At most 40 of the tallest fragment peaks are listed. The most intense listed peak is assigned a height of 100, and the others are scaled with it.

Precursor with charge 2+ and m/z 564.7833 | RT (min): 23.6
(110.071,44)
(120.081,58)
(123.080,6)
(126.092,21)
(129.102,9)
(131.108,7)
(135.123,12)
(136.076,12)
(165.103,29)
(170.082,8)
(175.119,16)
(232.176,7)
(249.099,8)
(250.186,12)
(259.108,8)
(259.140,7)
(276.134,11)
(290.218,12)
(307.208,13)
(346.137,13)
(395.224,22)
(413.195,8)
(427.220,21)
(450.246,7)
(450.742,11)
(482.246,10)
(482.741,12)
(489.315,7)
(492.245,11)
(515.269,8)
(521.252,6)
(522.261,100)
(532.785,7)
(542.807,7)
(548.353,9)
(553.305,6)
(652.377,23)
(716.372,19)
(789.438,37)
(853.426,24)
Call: FQHYM(+15.99)VGPK(+6.02)
Probability: 99%
Theoretical neutral mass: 1127.5529 Da; Matched intensity: 55%; Bond coverage: 5 of 8; Organism: Mus musculus; Measured neutral mass: 1127.552 Da
Identified fragments: immonium H (110.07), immonium F (120.08), y1-H2O+ (135.12), immonium Y (136.08), y2-H2O+ (232.18), y2+ (250.19), b2-NH3+ (259.11), b2+ (276.13), y3+ (307.21), y7-CH4SO++ (395.22), b3+ (413.20), y7++ (427.22), y8-NH3++ (482.74), y5-CH4SO+ (489.32), p-CH4SO++ (532.79), y5+ (553.31), y6-CH4SO+ (652.38), y6+ (716.37), y7-CH4SO+ (789.44), y7+ (853.43)

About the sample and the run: Biological source: Mus musculus. Conditions of this sample: material: liver; genotype: Acsf3 knockdown (sh-Acsf3); time: 21 hour; extract: anti-malonyl-lysine antibody enrichment; spike-in: heavy SILAC liver reference mix. The peptides result from digestion with trypsin. Instrument: Orbitrap Exploris 480, HCD.